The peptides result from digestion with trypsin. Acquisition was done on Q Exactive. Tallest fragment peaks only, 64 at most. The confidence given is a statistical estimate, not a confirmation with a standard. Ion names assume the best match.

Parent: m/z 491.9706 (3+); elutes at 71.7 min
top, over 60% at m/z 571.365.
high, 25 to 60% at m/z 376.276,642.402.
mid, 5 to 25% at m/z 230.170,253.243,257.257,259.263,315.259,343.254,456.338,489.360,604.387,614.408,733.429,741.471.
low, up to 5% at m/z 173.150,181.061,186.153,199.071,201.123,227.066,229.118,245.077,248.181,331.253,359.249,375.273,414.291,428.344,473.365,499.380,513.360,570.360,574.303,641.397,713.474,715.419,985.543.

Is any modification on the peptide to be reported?
Yes: a TMT 6/10/11-plex tag on the N-terminus and a TMT 6/10/11-plex tag on K9.

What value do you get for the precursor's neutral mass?
Subtract 1.00728 from the m/z and multiply the result by 3: 1472.890 Da.

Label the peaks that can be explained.
376.276	y1 +K(+229.16)
489.360	y2 +L
604.387	y3 +D
733.429	y4 +E
343.254	b1 +(+229.16)-L
456.338	b2 +L
571.365	b3 +D
642.402	b4 +A
741.471	b5 +V
985.543	b7 +ED
359.249	y1-NH3
715.419	y4-H2O
315.259	a1
428.344	a2
614.408	a4
713.474	a5
201.123	int(LD-CO)
227.066	int(ED-H2O)
229.118	int(LD)
245.077	int(ED)
230.170	whole tag

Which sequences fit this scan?
(+229.16)-LLDAVEDLK(+229.16)
Estimated probability: 99%

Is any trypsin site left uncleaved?
It has none.